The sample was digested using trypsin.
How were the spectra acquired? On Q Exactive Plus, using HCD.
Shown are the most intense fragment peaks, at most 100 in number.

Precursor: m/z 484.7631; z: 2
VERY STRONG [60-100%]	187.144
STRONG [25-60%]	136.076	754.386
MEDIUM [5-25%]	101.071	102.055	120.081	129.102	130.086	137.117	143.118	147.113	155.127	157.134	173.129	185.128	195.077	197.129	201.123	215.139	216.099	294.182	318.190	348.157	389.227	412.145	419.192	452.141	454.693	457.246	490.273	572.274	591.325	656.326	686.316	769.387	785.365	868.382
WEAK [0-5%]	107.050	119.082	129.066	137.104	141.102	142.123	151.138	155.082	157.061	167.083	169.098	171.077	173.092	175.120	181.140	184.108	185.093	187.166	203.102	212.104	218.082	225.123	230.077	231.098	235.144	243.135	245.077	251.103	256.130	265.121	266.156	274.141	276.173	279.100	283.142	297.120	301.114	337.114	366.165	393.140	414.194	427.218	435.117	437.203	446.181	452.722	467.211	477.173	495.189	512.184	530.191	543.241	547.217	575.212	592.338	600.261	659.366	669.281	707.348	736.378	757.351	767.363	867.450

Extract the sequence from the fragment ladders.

The precursor has m/z 484.7631 and charge 2+, which gives a neutral mass of 967.512 Da.

y ions read from the C-terminal end; the starting point is water plus a proton (19.018):
y1 155.127: +136.109 = K(+8.01)
y2 318.190: +163.063 = Y
y3 389.227: +71.037 = A
y4 490.273: +101.046 = T
y5 591.325: +101.052 = T
y6 754.386: +163.061 = Y
Delta mass, final y ion to intact peptide (MH+): 214.13 = a gap that fits L/I + T (order open)

From these steps alone: <214.13>YTTAYK(+8).

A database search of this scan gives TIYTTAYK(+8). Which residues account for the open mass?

TI weighs 214.132, for the gap of 214.13.
Peptide mass: 967.511 Da (calculated).

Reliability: 0.99
What each peak is:
mz,ion
136.076,immonium Y
137.117,y1-H2O
155.127,y1
187.144,a2
197.129,b2-H2O
215.139,b2
256.130,TTA-H2O internal
274.141,TTA internal
318.190,y2
348.157,YTT-H2O internal
366.165,YTT internal
389.227,y3
437.203,YTTA internal
490.273,y4
591.325,y5
736.378,y6-H2O
754.386,y6